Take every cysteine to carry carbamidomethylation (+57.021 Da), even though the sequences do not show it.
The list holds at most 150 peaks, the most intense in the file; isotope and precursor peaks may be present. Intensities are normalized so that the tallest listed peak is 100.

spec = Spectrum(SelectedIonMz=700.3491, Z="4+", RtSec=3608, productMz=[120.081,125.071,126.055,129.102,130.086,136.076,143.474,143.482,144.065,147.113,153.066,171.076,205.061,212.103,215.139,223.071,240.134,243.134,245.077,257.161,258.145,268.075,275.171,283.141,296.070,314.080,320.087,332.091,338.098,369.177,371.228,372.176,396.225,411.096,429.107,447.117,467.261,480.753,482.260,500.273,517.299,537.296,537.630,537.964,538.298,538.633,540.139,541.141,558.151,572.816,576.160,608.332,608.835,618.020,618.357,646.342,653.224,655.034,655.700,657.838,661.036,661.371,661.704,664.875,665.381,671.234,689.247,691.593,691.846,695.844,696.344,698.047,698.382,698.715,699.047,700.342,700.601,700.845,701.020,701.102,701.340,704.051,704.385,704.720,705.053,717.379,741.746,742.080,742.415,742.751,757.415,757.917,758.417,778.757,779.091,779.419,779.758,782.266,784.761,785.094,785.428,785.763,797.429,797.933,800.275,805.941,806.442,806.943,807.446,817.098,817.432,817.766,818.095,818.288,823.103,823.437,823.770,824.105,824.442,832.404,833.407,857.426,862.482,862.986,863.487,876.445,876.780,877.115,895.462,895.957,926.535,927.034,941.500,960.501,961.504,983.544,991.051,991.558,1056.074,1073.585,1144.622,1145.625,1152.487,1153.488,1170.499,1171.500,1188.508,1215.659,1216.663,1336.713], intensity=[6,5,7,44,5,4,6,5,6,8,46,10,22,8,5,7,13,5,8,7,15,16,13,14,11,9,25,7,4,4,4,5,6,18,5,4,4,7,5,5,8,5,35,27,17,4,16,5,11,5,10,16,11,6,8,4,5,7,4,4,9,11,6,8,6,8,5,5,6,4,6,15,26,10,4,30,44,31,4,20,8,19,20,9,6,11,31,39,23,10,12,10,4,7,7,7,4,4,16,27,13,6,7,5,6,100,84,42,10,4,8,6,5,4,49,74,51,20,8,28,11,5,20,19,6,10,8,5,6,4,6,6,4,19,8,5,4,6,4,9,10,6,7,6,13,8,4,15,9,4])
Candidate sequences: {"[Acetyl]-ECDELEEKLPNAIAALKDAELEQK": "medium"}
Assignments:
129.102 y1-18
130.086 y1-17
144.065 a1
147.113 y1
212.103 internal-PN
215.139 internal-EL-28
243.134 internal-EL
245.077 internal-DE
257.161 y2-18
258.145 y2-17
275.171 y2
283.141 internal-PNA
314.080 b2-18
332.091 b2
371.228 internal-EKL
372.176 internal-ELE
396.225 internal-LPNA
429.107 b3-18
447.117 b3
467.261 y13^3
480.753 y8^2
500.273 y4-17
517.299 y4
537.296 y9^2
537.630 y15^3
537.964 y15^3+i
538.298 internal-PNAIAA
558.151 b4-18
572.816 y10^2
576.160 b4
608.332 y11^2
608.835 y11^2+i
618.020 y17^3
618.357 y17^3+i
646.342 y5
661.036 y18^3
661.371 y18^3+i
661.704 y18^3+2i
664.875 y12^2
665.381 y12^2+i
671.234 b5-18
689.247 b5
695.844 precursor-18^4
704.051 y19^3
704.385 y19^3+i
704.720 y19^3+2i
705.053 y19^3+3i
717.379 y6
741.746 y20^3
742.080 y20^3+i
742.415 y20^3+2i
742.751 y20^3+3i
757.415 y14^2
757.917 y14^2+i
758.417 y14^2+2i
784.761 y21^3
785.094 y21^3+i
785.428 y21^3+2i
785.763 y21^3+3i
797.429 y15-17^2
797.933 y15-17^2+i
800.275 b6-18
805.941 y15^2
806.442 y15^2+i
806.943 y15^2+2i
807.446 y15^2+3i
818.288 b6
823.103 y22^3
823.437 y22^3+i
823.770 y22^3+2i
824.105 y22^3+3i
832.404 y7
833.407 y7+i
862.482 y16^2
862.986 y16^2+i
863.487 y16^2+2i
876.445 y23^3
876.780 y23^3+i
877.115 y23^3+2i
926.535 y17^2
927.034 y17^2+i
960.501 y8
961.504 y8+i
991.051 y18^2
991.558 y18^2+i
1073.585 y9
1144.622 y10
1145.625 y10+i
1170.499 b9-18
1171.500 b9-18+i
1188.508 b9
1215.659 y11
1216.663 y11+i

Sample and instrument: The sample comes from Caenorhabditis elegans. Sample conditions: treatment: BS3 cross-linking; dose: 0.5 mM BS3; extract: in-gel trypsin digest of cross-linked bands. The digestion used trypsin. The peptides were measured on Orbitrap Ascend.